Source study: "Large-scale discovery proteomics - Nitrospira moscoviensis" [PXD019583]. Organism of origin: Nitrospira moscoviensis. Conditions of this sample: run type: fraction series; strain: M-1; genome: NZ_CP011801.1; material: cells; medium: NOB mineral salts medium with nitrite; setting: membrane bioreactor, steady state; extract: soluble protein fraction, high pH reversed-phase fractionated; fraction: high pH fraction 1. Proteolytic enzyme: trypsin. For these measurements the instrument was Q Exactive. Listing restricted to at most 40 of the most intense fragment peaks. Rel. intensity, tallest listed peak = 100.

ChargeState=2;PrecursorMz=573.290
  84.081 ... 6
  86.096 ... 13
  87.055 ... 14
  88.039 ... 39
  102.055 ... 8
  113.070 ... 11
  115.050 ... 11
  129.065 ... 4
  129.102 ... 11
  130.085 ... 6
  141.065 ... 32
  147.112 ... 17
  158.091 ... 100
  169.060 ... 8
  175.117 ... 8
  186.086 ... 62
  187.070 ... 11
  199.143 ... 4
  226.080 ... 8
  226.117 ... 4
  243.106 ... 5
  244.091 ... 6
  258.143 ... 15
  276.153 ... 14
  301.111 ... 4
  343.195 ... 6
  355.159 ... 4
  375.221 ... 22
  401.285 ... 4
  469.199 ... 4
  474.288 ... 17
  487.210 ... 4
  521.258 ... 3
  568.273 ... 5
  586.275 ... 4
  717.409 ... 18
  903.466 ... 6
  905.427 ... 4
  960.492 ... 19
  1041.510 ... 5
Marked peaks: 147.11 = y1 +K, 276.15 = y2 +E, 375.22 = y3 +V, 474.29 = y4 +V, 717.41 = y7 +GSV, 903.47 = y9 +GE, 960.49 = y10 +G, 186.09 = b2 +NA, 243.11 = b3 +G, 129.10 = y1-H2O, 130.09 = y1-NH3, 258.14 = y2-H2O, 169.06 = b2-NH3, 226.08 = b3-NH3, 87.06 = a1, 158.09 = a2, 115.05 = internal GG, 129.07 = internal AG, 187.07 = internal GE, 199.14 = internal VV, 244.09 = internal GGE, 301.11 = internal GGEG, 343.20 = internal GSVV, 84.08 = imm(K-NH3), 102.06 = imm(E)
Putative peptide: NAGGEGSVVVEK
Confidence: confident
Modifications: none | Chemical formula: C47H80N14O19 | Explained intensity: 74% | Bond coverage: 7 of 11 | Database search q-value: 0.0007 | From protein: Chaperonin GroEL (groEL, A0A0K2G9S5) | Position in protein: 455-466 | Neutral mass: 1144.565 Da | Residues the ladder does not order: N1-A2, G4-E5, G6-V8